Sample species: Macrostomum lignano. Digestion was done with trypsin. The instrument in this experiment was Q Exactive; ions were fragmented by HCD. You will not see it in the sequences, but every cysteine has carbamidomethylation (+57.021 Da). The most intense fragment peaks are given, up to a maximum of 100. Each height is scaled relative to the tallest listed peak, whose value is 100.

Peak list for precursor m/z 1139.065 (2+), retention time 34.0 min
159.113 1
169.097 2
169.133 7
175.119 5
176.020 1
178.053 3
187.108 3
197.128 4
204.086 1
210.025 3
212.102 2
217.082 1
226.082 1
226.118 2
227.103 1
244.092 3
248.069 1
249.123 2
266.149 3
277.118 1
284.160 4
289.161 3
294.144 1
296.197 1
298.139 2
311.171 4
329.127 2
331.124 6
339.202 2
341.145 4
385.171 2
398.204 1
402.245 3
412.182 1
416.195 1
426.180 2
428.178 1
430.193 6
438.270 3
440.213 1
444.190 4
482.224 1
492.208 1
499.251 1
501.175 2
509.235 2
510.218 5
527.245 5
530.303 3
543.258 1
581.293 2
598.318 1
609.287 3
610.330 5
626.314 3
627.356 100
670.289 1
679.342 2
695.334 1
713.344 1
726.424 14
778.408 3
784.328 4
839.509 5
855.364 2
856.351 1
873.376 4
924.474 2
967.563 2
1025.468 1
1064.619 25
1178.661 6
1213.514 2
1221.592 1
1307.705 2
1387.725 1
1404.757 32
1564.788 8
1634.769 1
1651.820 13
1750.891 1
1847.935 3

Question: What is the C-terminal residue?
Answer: It is arginine (R).

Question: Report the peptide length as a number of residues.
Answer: Length: 21 residues.

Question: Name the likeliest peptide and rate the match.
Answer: VSENPVSCPENPQLVPGALNR
How sure: near certain, 99%

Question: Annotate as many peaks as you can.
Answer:
mz,ion
159.11,a2
169.10,b2-H2O
169.13,internal-PV-CO
175.12,y1
187.11,b2
197.13,internal-PV
212.10,internal-NP
217.08,internal-SE
226.08,internal-EN-H2O
226.12,internal-PQ
227.10,internal-PE
244.09,internal-EN
248.07,internal-SC
266.15,internal-PVS-H2O
284.16,internal-PVS
289.16,y2
298.14,b3-H2O
311.17,internal-NPV
331.12,internal-SEN
339.20,internal-PQL
341.15,internal-ENP
398.20,internal-NPVS
402.25,y3
412.18,b4-H2O
428.18,internal-SENP
430.19,b4
438.27,internal-PQLV
440.21,internal-ENPV
444.19,internal-PVSC
499.25,a5
501.18,internal-CPEN
509.24,b5-H2O
510.22,b5-NH3
527.25,b5
530.30,y5
598.32,a6
609.29,b6-NH3
610.33,y6-NH3
626.31,b6
627.36,y6
670.29,internal-PVSCPE
679.34,internal-PENPQL
695.33,b7-H2O
713.34,b7
726.42,y7
839.51,y8
855.36,b8-H2O
856.35,b8-NH3
873.38,b8
924.47,y17^2+
967.56,y9
1064.62,y10
1178.66,y11
1213.51,b11
1307.71,y12
1387.73,y13-NH3
1404.76,y13
1564.79,y14
1651.82,y15
1750.89,y16
1847.94,y17

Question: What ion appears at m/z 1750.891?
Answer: At m/z 1750.891: y16, corresponding to the last 16 residues (VSCPENPQLVPGALNR), charge 1+.

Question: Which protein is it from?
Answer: VWFA domain-containing protein (A0A1I8G8D6), residues 960 to 980 (shared; other genes: 1).

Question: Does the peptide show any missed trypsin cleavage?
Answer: There are none.